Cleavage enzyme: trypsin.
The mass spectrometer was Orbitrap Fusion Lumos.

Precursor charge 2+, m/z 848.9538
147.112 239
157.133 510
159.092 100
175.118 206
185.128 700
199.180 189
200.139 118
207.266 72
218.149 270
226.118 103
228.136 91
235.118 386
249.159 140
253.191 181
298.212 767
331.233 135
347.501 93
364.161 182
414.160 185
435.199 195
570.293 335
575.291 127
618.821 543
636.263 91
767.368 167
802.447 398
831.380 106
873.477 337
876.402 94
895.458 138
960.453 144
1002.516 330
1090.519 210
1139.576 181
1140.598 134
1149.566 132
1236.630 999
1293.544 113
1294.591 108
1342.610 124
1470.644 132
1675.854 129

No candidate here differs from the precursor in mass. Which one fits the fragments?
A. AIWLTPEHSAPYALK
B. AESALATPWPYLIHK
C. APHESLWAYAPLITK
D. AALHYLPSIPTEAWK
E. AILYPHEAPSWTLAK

The answer is E.

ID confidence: very strong
Fragment assignments: 147.112 (y1) | 157.133 (a2) | 159.092 (Imm-W) | 185.128 (b2) | 200.139 (y2-18) | 218.149 (y2) | 235.118 (internal PH) | 298.212 (b3) | 331.233 (y3) | 364.161 (internal PHE) | 435.199 (internal PHEA) | 570.293 (y10(2+)) | 618.821 (y11(2+)) | 802.447 (y7) | 873.477 (y8) | 895.458 (b8) | 1002.516 (y9) | 1139.576 (y10) | 1236.630 (y11)